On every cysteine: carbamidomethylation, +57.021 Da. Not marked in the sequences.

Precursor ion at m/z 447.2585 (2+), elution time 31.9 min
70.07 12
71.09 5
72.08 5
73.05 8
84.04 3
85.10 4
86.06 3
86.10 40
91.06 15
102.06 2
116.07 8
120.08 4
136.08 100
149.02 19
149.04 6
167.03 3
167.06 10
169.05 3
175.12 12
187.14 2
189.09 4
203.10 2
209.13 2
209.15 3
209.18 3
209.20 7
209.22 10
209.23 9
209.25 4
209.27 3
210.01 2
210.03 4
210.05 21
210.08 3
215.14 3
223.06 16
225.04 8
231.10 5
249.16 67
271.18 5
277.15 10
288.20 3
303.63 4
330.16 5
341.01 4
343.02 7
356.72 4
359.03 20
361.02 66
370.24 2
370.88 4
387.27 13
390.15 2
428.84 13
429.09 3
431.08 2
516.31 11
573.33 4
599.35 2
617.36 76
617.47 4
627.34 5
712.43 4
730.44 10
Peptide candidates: {"YLTEVLR": 0.99}
Modified residues: none | Monoisotopic mass: 892.5018 Da | Error: +0.7 ppm | Intensity explained: 54% | Cleavages seen: 6 of 6 | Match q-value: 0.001 | Protein: Lysosomal beta glucosidase (gluA, Q23892) | Protein's organism: Dictyostelium discoideum | Measured neutral mass: 892.502 Da | Stretches of unproven order: none
What each peak is: 72.08 = V immonium | 84.04 = E-H2O immonium | 86.10 = L/I immonium | 102.06 = E immonium | 136.08 = Y immonium | 175.12 = y1 | 187.14 = internal LT-CO | 203.10 = internal TE-CO | 215.14 = internal LT | 231.10 = internal TE | 249.16 = a2 | 271.18 = y2-NH3 | 277.15 = b2 | 288.20 = y2 | 330.16 = internal TEV | 356.72 = y6-H2O(2+) | 370.24 = y3-NH3 | 387.27 = y3 | 516.31 = y4 | 599.35 = y5-H2O | 617.36 = y5 | 712.43 = y6-H2O | 730.44 = y6

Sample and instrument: Derived from Dictyostelium discoideum. Experimental condition: material: culture supernatant (secretome); treatment: starvation; time: 6 h; medium: phosphate buffer-sorbitol with 100 µM CaCl2. Enzymatic digestion was performed using trypsin. Mass spectrometer: Q Exactive.